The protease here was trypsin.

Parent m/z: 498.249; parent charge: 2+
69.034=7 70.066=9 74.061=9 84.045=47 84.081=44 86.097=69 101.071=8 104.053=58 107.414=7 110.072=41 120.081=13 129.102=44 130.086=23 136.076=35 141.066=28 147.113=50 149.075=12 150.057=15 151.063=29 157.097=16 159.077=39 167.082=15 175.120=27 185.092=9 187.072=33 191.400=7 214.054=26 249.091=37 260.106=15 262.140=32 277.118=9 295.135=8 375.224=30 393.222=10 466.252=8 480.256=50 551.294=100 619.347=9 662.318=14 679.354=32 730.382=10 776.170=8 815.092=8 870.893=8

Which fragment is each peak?
147.113 → y1 +K
262.140 → y2 +D
375.224 → y3 +L
619.347 → y5 +MI
249.091 → b2 +TM[+15.9949]
129.102 → y1-18
130.086 → y1-17
730.382 → y6-17
185.092 → b2-64
74.061 → a1
466.252 → parent-64^2+
84.045 → Imm-Q-17
84.081 → Imm-K-17
86.097 → Imm-L/I
101.071 → Imm-Q
104.053 → Imm-M

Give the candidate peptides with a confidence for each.
TM[+15.9949]QMILDK (0.99)